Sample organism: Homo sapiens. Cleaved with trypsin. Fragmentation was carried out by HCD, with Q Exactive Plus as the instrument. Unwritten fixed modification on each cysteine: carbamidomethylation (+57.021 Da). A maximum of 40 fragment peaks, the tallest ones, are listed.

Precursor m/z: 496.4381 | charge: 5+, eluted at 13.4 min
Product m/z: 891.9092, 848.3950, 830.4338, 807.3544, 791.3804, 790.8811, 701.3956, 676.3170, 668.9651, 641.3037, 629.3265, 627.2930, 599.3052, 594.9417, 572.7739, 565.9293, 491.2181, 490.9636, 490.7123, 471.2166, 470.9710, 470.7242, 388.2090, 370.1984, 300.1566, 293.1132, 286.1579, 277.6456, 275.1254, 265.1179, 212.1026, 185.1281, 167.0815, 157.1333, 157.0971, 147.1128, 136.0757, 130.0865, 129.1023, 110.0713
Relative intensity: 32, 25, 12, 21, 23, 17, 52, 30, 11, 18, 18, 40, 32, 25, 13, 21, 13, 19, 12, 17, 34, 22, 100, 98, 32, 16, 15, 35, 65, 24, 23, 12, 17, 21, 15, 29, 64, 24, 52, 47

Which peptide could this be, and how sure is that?
HHIPNPSN(+0.98)GELHSQYHGYYVK
ID confidence: good
Other candidates: none close

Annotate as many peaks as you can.
388.2090  b3
370.1984  b3-18
275.1254  b2
136.0757  imm. Y
129.1023  y1-18
110.0713  imm. H
627.2930  y16^3+
300.1566  b5^2+
891.9092  y15^2+
599.3052  b5
147.1128  y1
594.9417  y15^3+
848.3950  y14^2+
130.0865  y1-17
791.3804  y13^2+ M+1
212.1026  internal-PN
565.9293  y14^3+
629.3265  y5
641.3037  y10^2+
790.8811  y13^2+
572.7739  y9^2+